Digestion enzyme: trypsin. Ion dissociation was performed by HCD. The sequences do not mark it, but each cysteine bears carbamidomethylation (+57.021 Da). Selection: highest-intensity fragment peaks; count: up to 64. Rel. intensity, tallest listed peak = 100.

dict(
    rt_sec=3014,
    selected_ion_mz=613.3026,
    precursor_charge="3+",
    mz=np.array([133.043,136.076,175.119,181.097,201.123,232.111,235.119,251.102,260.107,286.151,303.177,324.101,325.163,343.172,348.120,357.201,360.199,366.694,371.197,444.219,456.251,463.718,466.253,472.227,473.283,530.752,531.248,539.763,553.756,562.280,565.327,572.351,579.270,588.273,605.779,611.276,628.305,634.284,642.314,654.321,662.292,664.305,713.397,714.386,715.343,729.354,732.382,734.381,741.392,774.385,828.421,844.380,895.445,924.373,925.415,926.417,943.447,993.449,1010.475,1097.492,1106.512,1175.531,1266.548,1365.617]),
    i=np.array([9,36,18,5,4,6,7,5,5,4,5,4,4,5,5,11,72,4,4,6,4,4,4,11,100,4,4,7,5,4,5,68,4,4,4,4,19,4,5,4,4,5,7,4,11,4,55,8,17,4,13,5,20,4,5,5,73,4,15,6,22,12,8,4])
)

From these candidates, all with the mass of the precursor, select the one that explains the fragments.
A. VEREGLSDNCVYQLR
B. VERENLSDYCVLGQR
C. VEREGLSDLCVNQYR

B

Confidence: confident
Peak identities: 473.283 [y_4], 943.447 [b_8], 360.199 [y_3], 572.351 [y_5], 732.382 [y_6], 136.076 [Y immonium], 1106.512 [b_9], 895.445 [y_7], 628.305 [b_5], 175.119 [y_1], 741.392 [b_6], 1010.475 [y_8], 828.421 [b_7], 472.227 [b_8++], 133.043 [C(cam) immonium], 1266.548 [b_10], 713.397 [a_6], 232.111 [int(CV-CO)], 553.756 [b_9++], 926.417 [b_8-NH3], 343.172 [y_3-NH3], 303.177 [y_2], 260.107 [int(CV)], 286.151 [y_2-NH3], 201.123 [a_2], 324.101 [int(YC)], 993.449 [y_8-NH3], 611.276 [b_5-NH3], 371.197 [b_6++], 1365.617 [b_11], 463.718 [b_8-NH3++], 366.694 [y_6++]